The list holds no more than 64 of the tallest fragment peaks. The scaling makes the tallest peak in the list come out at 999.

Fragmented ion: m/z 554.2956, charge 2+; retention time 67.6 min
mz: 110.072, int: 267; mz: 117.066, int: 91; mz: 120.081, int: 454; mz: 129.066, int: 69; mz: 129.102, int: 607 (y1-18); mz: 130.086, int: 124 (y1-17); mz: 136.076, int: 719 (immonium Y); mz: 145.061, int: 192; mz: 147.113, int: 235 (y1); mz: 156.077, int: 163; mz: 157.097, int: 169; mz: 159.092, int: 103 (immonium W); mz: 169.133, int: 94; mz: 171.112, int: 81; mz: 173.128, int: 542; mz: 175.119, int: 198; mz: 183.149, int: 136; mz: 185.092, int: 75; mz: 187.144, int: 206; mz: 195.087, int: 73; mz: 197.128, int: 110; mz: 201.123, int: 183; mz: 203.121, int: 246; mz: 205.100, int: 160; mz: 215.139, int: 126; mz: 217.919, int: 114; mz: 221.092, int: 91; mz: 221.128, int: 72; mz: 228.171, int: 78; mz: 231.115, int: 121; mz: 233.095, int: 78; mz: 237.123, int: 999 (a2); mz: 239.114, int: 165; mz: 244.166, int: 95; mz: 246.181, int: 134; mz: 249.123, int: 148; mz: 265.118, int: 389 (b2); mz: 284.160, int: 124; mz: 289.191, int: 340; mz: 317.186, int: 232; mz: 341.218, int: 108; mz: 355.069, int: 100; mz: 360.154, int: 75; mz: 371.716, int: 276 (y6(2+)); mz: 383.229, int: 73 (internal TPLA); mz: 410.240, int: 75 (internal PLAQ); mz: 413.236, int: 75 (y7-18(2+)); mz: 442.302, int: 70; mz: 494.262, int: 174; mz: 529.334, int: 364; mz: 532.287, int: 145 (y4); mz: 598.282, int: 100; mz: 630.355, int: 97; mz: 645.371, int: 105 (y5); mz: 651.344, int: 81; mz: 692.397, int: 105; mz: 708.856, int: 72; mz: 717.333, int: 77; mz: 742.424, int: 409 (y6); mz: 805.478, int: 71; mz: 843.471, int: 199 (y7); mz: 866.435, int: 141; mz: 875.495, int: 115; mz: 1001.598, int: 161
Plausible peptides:
1. TYTPLAQWK (0.99)
Modifications: none
Molecular formula: C53H78N12O14
Error: +0.5 ppm
Explained intensity: 38%
Backbone bonds with an ion: 5 of 8
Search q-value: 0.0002
Protein match: Autophagy-related protein 9 (A0A0F7SX76)
Protein positions: 494-502
Organism: Phaffia rhodozyma
Residues the ladder does not order: T1-Y2, A6-W8

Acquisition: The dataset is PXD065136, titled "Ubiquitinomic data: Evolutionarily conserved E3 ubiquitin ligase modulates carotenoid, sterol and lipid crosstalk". The origin of the sample is Phaffia rhodozyma. The sample: strain: CBS 6938; genotype: wild type; material: cells; time: 12 h culture; extract: K-ε-GG ubiquitin remnant peptide enrichment. Peptides were produced with trypsin as the protease. Peptides were fragmented with HCD and the spectra were recorded on Q Exactive HF-X.